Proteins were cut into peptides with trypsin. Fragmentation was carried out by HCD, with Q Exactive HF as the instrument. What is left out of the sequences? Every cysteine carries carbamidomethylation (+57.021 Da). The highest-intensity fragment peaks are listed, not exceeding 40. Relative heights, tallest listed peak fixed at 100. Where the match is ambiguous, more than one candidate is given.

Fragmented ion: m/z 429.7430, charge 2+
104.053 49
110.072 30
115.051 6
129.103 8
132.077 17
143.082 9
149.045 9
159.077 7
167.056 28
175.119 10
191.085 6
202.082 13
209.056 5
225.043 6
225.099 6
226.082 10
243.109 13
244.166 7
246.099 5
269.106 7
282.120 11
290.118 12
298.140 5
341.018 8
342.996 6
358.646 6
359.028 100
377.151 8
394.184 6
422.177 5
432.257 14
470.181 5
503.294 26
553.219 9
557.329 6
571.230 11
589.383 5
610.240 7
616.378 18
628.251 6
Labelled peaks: 175.119 = y1 +R | 432.257 = y4 +GSL | 503.294 = y5 +A | 616.378 = y6 +L | 243.109 = b2 +NQ | 225.099 = b2-H2O | 226.082 = b2-NH3
Leading candidate: NQLAGSLR
ID confidence: near certain, 99%
Chemical formula: C35H63N13O12
Share of listed intensity explained: 18%
Backbone bonds with an ion: 4 of 7
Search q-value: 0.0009
Precursor neutral mass: 857.471 Da